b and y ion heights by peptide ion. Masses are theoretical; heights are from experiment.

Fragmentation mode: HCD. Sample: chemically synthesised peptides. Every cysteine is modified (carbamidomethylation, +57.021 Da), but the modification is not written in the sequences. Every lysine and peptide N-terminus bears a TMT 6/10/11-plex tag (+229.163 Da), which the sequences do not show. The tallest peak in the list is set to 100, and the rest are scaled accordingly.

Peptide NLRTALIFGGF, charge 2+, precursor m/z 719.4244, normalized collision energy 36
• 166.086	100 "y1+"
• 223.108	42 "y2+"
• 280.129	21 "y3+"
• 344.213	10 "b1+"
• 393.245	23 "b5++"
• 427.198	14 "y4+"
• 449.787	60 "b6++"
• 457.297	7 "b2+"
• 506.329	71 "b7++"
• 579.863	57 "b8++"
• 608.374	55 "b9++"
• 636.885	58 "b10++"
• 785.483	13 "b5+"
• 898.567	64 "b6+"
• 981.552	6 "y9+"
• 1011.651	52 "b7+"
• 1094.636	10 "y10+"
• 1158.720	14 "b8+"
• 1215.741	10 "b9+"
• 1272.763	9 "b10+"

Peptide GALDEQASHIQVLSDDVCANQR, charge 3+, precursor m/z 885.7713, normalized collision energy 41
• 175.119	27 "y1+"
• 287.192	9 "b1+"
• 303.178	9 "y2+"
• 358.229	22 "b2+"
• 417.220	8 "y3+"
• 471.313	36 "b3+"
• 488.258	10 "y4+"
• 569.788	31 "b9++"
• 586.340	100 "b4+"
• 626.330	11 "b10++"
• 648.288	10 "y5+"
• 690.359	15 "b11++"
• 715.382	45 "b5+"
• 739.894	3 "b12++"
• 747.357	47 "y6+"
• 843.441	43 "b6+"
• 862.384	25 "y7+"
• 897.465	2 "b15++"
• 914.478	41 "b7+"
• 977.411	5 "y8+"
• 1001.510	55 "b8+"
• 1064.443	17 "y9+"
• 1138.569	3 "b9+"
• 1177.527	18 "y10+"
• 1276.595	12 "y11+"
• 1404.654	8 "y12+"
• 1517.738	5 "y13+"

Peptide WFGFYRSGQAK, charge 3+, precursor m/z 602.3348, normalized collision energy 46
• 224.160	2 "y2++"
• 376.276	100 "y1+"
• 416.250	78 "b1+"
• 447.313	74 "y2+"
• 543.790	7 "b6++"
• 563.318	35 "b2+"
• 575.371	12 "y3+"
• 620.339	85 "b3+"
• 621.843	4 "y9++"
• 632.393	33 "y4+"
• 679.846	5 "b9++"
• 695.377	8 "y10++"
• 719.425	34 "y5+"
• 767.408	44 "b4+"
• 930.471	10 "b5+"
• 1086.572	4 "b6+"
• 1389.748	3 "y10+"

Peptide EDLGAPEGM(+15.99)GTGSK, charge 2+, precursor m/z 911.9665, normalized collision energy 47
• 359.213	25 "b1+"
• 376.276	18 "y1+"
• 463.308	7 "y2+"
• 474.240	100 "b2+"
• 520.329	21 "y3+"
• 587.324	19 "b3+"
• 621.377	5 "y4+"
• 644.345	42 "b4+"
• 678.398	10 "y5+"
• 715.382	15 "b5+"
• 941.478	1 "b7+"
• 998.499	1 "b8+"

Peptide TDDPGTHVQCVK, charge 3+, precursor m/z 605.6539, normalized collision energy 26
• 376.276	9 "y1+"
• 431.755	2 "y5++"
• 446.245	3 "b2+"
• 475.344	6 "y2+"
• 477.230	23 "b7++"
• 500.284	7 "y6++"
• 526.764	17 "b8++"
• 561.272	90 "b3+"
• 590.793	9 "b9++"
• 627.845	100 "y9++"
• 635.375	14 "y3+"
• 670.809	4 "b10++"
• 685.358	1 "y10++"
• 715.346	1 "b5+"
• 720.343	2 "b11++"
• 763.433	26 "y4+"
• 816.394	7 "b6+"
• 862.502	8 "y5+"
• 953.453	3 "b7+"

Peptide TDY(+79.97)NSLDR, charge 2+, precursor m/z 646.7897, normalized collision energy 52
• 175.119	100 "y1+"
• 290.146	11 "y2+"
• 331.218	12 "b1+"
• 403.230	5 "y3+"
• 446.245	61 "b2+"
• 490.262	5 "y4+"
• 604.305	2 "y5+"
• 689.274	9 "b3+"
• 803.317	5 "b4+"
• 847.335	2 "y6+"

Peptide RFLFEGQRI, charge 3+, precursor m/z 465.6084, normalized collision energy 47
• 132.102	11 "y1+"
• 193.639	100 "b1++"
• 267.173	24 "b2++"
• 288.203	10 "y2+"
• 323.716	24 "b3++"
• 386.271	25 "b1+"
• 397.250	29 "b4++"
• 416.262	4 "y3+"
• 461.771	44 "b5++"
• 473.283	58 "y4+"
• 533.340	7 "b2+"
• 554.311	17 "b7++"
• 602.326	29 "y5+"
• 646.424	10 "b3+"
• 749.394	36 "y6+"
• 793.492	6 "b4+"
• 862.478	5 "y7+"
• 922.535	6 "b5+"
• 979.556	4 "b6+"
• 1009.547	3 "y8+"

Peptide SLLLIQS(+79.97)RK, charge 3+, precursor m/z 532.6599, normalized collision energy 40
• 266.692	8 "y2++"
• 317.202	8 "b1+"
• 376.276	26 "y1+"
• 430.286	19 "b2+"
• 532.377	100 "y2+"
• 543.370	45 "b3+"
• 656.454	43 "b4+"
• 769.539	7 "b5+"
• 897.597	2 "b6+"

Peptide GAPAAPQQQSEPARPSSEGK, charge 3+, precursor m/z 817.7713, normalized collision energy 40
• 287.192	49 "b1+"
• 358.229	81 "b2+"
• 376.276	8 "y1+"
• 417.232	3 "y6++"
• 433.297	28 "y2+"
• 455.282	9 "b3+"
• 495.283	4 "y7++"
• 526.319	61 "b4+"
• 562.340	5 "y3+"
• 579.327	48 "y9++"
• 597.356	100 "b5+"
• 643.849	3 "y10++"
• 649.372	9 "y4+"
• 687.365	6 "y11++"
• 694.409	1 "b6+"
• 736.404	7 "y5+"
• 751.394	7 "y12++"
• 809.929	7 "b14++"
• 815.423	14 "y13++"
• 822.467	13 "b7+"
• 833.457	66 "y6+"
• 879.453	4 "y14++"
• 927.979	65 "y15++"
• 950.526	7 "b8+"
• 963.498	16 "y16++"
• 989.558	2 "y7+"
• 999.016	6 "y17++"
• 1010.008	5 "b18++"
• 1038.519	3 "b19++"
• 1047.542	53 "y18++"
• 1060.595	2 "y8+"
• 1078.584	4 "b9+"
• 1083.061	6 "y19++"
• 1157.648	20 "y9+"
• 1165.616	5 "b10+"
• 1286.690	3 "y10+"
• 1294.659	11 "b11+"
• 1373.722	7 "y11+"
• 1501.781	4 "y12+"
• 1629.839	2 "y13+"
• 1854.951	6 "y15+"